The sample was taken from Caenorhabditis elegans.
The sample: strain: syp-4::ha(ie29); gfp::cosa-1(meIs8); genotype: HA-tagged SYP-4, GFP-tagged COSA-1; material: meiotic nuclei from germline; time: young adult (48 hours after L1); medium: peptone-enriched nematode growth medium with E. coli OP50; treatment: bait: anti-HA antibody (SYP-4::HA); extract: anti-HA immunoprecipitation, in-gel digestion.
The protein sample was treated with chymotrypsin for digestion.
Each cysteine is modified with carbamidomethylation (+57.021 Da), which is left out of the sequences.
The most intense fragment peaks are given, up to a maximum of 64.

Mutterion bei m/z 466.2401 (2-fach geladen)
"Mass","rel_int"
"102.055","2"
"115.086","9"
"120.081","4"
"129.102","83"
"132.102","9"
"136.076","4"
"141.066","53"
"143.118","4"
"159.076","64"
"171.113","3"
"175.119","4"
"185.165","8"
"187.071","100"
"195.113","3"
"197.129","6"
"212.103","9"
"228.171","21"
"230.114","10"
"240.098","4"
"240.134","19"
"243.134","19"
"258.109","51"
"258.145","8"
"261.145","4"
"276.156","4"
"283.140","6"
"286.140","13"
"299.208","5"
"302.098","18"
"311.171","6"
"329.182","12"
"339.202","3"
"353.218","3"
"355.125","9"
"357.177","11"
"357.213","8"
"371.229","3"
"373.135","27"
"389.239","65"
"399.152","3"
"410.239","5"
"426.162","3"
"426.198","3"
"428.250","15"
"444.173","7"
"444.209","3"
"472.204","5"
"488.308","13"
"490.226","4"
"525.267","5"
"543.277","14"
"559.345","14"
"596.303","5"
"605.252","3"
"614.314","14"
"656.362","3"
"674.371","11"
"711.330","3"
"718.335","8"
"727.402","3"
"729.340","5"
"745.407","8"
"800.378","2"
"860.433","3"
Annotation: imm(E) = 102.055; y1 = 132.102; AV-28 internal = 143.118; a2 = 159.076; AV internal = 171.113; b2 = 187.071; VK internal = 228.171; a3 = 230.114; b3-18 = 240.098; KE-18 internal = 240.134; y2-18 = 243.134; b3 = 258.109; KE internal = 258.145; y2 = 261.145; DAV internal = 286.140; AVK internal = 299.208; DAD internal = 302.098; VKE-18 internal = 339.202; b4-18 = 355.125; ADAV internal = 357.177; VKE internal = 357.213; y3-18 = 371.229; b4 = 373.135; y3 = 389.239; b5-18 = 426.162; AVKE internal = 428.250; b5 = 444.173; y4 = 488.308; y5 = 559.345; y6-18 = 656.362; y6 = 674.371; y7-18 = 727.402; y7 = 745.407; b8 = 800.378; y8 = 860.433
Peptide candidates:
1) ADADAVKEL	near certain
PTMs: none | Precursor error: -0.2 ppm | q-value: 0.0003 | Protein match: Protein disulfide-isomerase 2 (pdi-2, Q17770) | Location: 137-145 | Species: Caenorhabditis elegans | Neutral mass: 930.466 Da